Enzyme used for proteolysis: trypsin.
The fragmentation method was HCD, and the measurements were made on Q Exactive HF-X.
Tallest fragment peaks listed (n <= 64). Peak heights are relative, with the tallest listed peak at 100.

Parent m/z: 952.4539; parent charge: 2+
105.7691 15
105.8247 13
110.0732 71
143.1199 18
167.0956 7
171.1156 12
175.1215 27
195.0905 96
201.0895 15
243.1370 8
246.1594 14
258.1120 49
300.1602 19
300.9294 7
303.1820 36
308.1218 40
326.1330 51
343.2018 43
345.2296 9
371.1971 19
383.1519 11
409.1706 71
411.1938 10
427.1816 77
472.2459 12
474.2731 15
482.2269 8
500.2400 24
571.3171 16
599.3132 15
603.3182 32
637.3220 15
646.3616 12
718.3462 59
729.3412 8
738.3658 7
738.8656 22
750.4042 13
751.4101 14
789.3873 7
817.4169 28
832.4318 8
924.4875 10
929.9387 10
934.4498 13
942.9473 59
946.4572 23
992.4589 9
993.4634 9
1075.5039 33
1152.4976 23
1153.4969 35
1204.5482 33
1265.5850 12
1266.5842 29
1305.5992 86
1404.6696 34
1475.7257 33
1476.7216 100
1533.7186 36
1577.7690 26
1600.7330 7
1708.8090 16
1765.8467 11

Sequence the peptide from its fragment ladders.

A precursor at m/z 952.4539 with charge 2+ means a neutral mass of 1902.893 Da.

y ladder, starting at 19.018 for water plus a proton, read from the C-terminus:
y1 175.1215: +156.1037 = R
y2 246.1594: +71.0379 = A
y3 345.2296: +99.0702 = V
y4 474.2731: +129.0435 = E
y5 603.3182: +129.0451 = E
y6 718.3462: +115.0280 = a gap consistent with D
y7 817.4169: +99.0707 = V
y8 946.4572: +129.0403 = E
y9 1075.5039: +129.0467 = E
y10 1204.5482: +129.0443 = E
y11 1305.5992: +101.0510 = T
y12 1404.6696: +99.0704 = V
y13 1533.7186: +129.0490 = E
Subtract the last y ion from the whole peptide (MH+): 370.18 = a gap that this step does not resolve

From the N-terminus, the b series, with one proton (1.007) as its origin:
b2 201.0895: +200.0822 = a gap that may be A + E (this step gives no order)
b3 258.1120: +57.0225 = G
b4 371.1971: +113.0851 = L/I
b5 500.2400: +129.0429 = E
b6 599.3132: +99.0732 = V

Combined: (200.0822 Da)GLEVTEEEV(115.0280 Da)EEVAR. These steps give only the mass of each gap. L stands for leucine or isoleucine, which have the same mass.

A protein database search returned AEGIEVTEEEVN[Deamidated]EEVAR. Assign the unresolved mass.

The gap of 200.0822 is AE, calculated 200.080.
The gap of 115.0280 is N[Deamidated], calculated 115.027.
The whole peptide comes to 1902.869 Da, against 1902.893 measured.

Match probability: 0.99
Ions assigned: 175.1215 = y1+, 246.1594 = y2+, 345.2296 = y3+, 474.2731 = y4+, 603.3182 = y5+, 718.3462 = y6+, 817.4169 = y7+, 946.4572 = y8+, 1075.5039 = y9+, 1204.5482 = y10+, 1305.5992 = y11+, 1404.6696 = y12+, 1533.7186 = y13+, 201.0895 = b2+, 258.1120 = b3+, 371.1971 = b4+, 500.2400 = b5+, 599.3132 = b6+, 482.2269 = b5-H2O+, 343.2018 = a4+, 472.2459 = a5+, 571.3171 = a6+, 300.1602 = internal EGI